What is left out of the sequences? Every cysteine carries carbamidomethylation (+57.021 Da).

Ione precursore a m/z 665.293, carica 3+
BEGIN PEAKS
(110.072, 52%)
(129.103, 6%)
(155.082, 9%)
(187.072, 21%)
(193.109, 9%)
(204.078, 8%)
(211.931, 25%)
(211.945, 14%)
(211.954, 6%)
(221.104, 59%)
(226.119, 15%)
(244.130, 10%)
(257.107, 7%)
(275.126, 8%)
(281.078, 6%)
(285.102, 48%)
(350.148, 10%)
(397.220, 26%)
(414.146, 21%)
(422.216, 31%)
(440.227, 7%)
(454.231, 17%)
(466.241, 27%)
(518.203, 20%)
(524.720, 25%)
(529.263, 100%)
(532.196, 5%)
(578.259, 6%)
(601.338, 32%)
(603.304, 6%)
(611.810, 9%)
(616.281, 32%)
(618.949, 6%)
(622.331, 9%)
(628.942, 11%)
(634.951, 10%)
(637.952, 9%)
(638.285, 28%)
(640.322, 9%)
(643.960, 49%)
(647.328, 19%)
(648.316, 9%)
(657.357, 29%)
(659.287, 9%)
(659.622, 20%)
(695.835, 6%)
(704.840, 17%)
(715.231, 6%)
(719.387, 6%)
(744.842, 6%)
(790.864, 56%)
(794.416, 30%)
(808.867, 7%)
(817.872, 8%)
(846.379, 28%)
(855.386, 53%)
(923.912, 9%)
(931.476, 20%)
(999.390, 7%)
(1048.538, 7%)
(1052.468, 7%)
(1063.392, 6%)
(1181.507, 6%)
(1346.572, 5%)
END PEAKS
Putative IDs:
1) M(ox)HEGDEGPGHHHKPGLGEG	99%
Calculated mass: 1992.8497 Da; Explained intensity: 66%; Cleavages seen: 10 of 18; Protein: Protein S100-A9 (S100A9, P06702); Precursor neutral mass: 1992.857 Da
Matched peaks:
BEGIN PEAKS
(110.072, 52%) imm(H)
(129.103, 6%) ?
(155.082, 9%) int GP
(187.072, 21%) y2-H2O
(193.109, 9%) ?
(204.078, 8%) ?
(211.931, 25%) ?
(211.945, 14%) ?
(211.954, 6%) ?
(221.104, 59%) b2-CH4SO
(226.119, 15%) ?
(244.130, 10%) ?
(257.107, 7%) a2
(275.126, 8%) int HH
(281.078, 6%) ?
(285.102, 48%) b2
(350.148, 10%) b3-CH4SO
(397.220, 26%) ?
(414.146, 21%) b3
(422.216, 31%) ?
(440.227, 7%) ?
(454.231, 17%) int PGLGE
(466.241, 27%) y9(2+)
(518.203, 20%) ?
(524.720, 25%) ?
(529.263, 100%) y6
(532.196, 5%) b10(2+)
(578.259, 6%) ?
(601.338, 32%) ?
(603.304, 6%) ?
(611.810, 9%) y12(2+)
(616.281, 32%) y18(3+)
(618.949, 6%) ?
(622.331, 9%) ?
(628.942, 11%) ?
(634.951, 10%) ?
(637.952, 9%) ?
(638.285, 28%) ?
(640.322, 9%) y13(2+)
(643.960, 49%) prec-CH4SO(3+)
(647.328, 19%) ?
(648.316, 9%) ?
(657.357, 29%) y7
(659.287, 9%) prec-H2O(3+)
(659.622, 20%) prec-H2O(3+)+i
(695.835, 6%) y14-H2O(2+)
(704.840, 17%) y14(2+)
(715.231, 6%) b6
(719.387, 6%) ?
(744.842, 6%) ?
(790.864, 56%) y16(2+)
(794.416, 30%) y8
(808.867, 7%) ?
(817.872, 8%) ?
(846.379, 28%) y17-H2O(2+)
(855.386, 53%) y17(2+)
(923.912, 9%) y18(2+)
(931.476, 20%) y9
(999.390, 7%) b10-CH4SO
(1048.538, 7%) ?
(1052.468, 7%) ?
(1063.392, 6%) b10
(1181.507, 6%) ?
(1346.572, 5%) ?
END PEAKS

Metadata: The sample originates from Homo sapiens. Sample conditions: material: stimulated saliva; extract: LysC and trypsin digest; method: nano-LC C18 reversed phase, Q Exactive HF, top12 DDA HCD. Fragmentation: HCD.